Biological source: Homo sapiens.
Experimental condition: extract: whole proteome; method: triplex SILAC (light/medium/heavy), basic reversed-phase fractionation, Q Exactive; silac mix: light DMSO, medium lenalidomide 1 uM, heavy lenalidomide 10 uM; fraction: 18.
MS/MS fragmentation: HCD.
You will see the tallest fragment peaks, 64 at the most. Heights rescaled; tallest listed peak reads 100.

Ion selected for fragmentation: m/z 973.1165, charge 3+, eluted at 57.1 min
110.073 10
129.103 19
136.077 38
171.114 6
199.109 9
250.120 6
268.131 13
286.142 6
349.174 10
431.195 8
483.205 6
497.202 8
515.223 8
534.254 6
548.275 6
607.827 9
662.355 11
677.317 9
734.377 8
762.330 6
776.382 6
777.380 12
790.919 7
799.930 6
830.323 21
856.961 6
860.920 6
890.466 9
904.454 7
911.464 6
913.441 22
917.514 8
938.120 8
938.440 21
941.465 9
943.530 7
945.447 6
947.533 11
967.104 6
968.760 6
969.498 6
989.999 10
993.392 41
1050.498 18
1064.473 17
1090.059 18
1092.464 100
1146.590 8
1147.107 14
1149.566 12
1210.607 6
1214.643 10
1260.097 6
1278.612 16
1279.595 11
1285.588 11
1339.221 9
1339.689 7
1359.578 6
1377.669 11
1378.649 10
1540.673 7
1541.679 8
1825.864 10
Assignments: 349.17 y3, 534.25 y5, 662.36 y6, 777.38 y7, 890.47 y8, 1050.50 y9, 1149.57 y10, 1278.61 y11, 1377.67 y12, 1825.86 y16, 913.44 y16++, 136.08 b2++, 515.22 b4, 830.32 b7, 993.39 b8, 497.20 b8++, 1092.46 b9, 1540.67 b13, 1359.58 b12-H2O, 762.33 b13-NH3++, 1064.47 a9, 967.10 parent-H2O+++, 171.11 internal-PT-CO, 199.11 internal-PT, 268.13 internal-PTS-H2O, 286.14 internal-PTS, 548.28 internal-PTSYV, 677.32 internal-PTSYVE, 1541.68 b13 iso1
Proposed peptide: RNEDEEGYVPTSYVEVC(cam)LDKNAKDS, probability 0.99
Molecular formula: C122H189N33O48S
Source protein: Formin-binding protein 1 (FNBP1, Q96RU3)
Protein's organism: Homo sapiens
Measured neutral mass: 2916.328 Da
Residues whose order the peaks leave open: R1-N2, E3-D4, E5-G7, P10-Y13, N21-A22, K23-S25